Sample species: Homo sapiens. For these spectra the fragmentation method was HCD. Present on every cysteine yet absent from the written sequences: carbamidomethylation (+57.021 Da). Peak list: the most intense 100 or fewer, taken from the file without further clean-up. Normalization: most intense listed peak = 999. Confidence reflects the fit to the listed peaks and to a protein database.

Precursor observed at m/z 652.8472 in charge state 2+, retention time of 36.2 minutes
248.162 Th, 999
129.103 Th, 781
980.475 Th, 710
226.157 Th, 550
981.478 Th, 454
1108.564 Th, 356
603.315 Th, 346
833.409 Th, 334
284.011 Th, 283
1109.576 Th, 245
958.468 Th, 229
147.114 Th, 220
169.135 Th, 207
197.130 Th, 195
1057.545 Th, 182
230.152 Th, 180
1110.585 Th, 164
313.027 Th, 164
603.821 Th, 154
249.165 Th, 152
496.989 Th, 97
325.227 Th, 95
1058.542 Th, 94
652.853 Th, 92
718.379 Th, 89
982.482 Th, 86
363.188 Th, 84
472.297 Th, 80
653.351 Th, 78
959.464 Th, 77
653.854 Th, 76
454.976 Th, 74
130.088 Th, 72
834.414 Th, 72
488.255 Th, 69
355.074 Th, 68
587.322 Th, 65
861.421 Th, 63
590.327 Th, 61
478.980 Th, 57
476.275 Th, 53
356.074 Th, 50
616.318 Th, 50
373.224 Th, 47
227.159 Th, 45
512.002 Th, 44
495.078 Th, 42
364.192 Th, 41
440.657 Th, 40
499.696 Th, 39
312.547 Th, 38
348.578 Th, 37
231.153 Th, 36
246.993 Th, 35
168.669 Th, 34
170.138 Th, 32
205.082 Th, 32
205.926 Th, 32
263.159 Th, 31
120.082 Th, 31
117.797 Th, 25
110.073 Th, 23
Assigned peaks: 120.082 (immonium F) | 129.103 (y1-H2O) | 130.088 (y1-NH3) | 147.114 (y1) | 169.135 (a2) | 170.138 (a2 M+1) | 197.130 (b2) | 226.157 (internal PK) | 227.159 (internal PK M+1) | 230.152 (y2-H2O) | 231.153 (y2-H2O M+1) | 248.162 (y2) | 249.165 (y2 M+1) | 325.227 (b3) | 363.188 (y3) | 364.192 (y3 M+1) | 373.224 (internal PKF) | 472.297 (b4) | 476.275 (y4) | 488.255 (internal PKFD) | 587.322 (b5) | 590.327 (y5) | 603.315 (y10(2+)) | 603.821 (y10(2+) M+1) | 652.853 (precursor(2+)) | 653.351 (precursor(2+) M+1) | 653.854 (precursor(2+) M+2) | 718.379 (y6) | 833.409 (y7) | 834.414 (y7 M+1) | 980.475 (y8) | 981.478 (y8 M+1) | 982.482 (y8 M+2) | 1057.545 (b9) | 1058.542 (b9 M+1) | 1108.564 (y9) | 1109.576 (y9 M+1) | 1110.585 (y9 M+2)
Sequences that fit:
1. VPKFDQNLDTK [confident, 99%]
Chemical formula: C58H93N15O19
Precursor mass error: +2.0 ppm
Explained intensity: 82%
Observed mass: 1303.680 Da
Order taken from the database: none